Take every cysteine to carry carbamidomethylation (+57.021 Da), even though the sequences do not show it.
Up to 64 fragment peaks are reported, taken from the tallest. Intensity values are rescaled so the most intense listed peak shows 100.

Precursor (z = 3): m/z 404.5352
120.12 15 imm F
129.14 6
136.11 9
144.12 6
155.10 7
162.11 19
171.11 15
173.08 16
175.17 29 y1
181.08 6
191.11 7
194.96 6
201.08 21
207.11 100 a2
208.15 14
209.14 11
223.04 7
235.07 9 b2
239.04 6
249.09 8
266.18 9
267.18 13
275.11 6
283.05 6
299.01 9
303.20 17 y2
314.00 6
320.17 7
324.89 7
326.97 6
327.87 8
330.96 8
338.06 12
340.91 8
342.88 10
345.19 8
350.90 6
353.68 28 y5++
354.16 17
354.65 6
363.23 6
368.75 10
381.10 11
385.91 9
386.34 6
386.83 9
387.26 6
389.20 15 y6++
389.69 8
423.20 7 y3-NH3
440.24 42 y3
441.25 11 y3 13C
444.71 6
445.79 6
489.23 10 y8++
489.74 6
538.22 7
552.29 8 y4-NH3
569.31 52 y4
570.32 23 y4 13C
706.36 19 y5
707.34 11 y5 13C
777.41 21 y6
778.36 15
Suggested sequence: SFAEAHEHKR
Reliability: 0.99
Not ruled out: nothing close
Mods: none; Error: -0.5 ppm; Share of listed intensity explained: 50%; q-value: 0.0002; From protein: Asparaginase (Tery_0258, Q119T2); Protein positions: 250-259; Protein's organism: Trichodesmium erythraeum

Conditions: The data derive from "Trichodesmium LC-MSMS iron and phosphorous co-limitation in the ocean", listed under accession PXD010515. The origin of the sample is Trichodesmium erythraeum IMS101. Recorded for this sample: strain: IMS101. The protease here was trypsin. MS instrument: Orbitrap Fusion. Fragment m/z values are accurate only to about 0.5.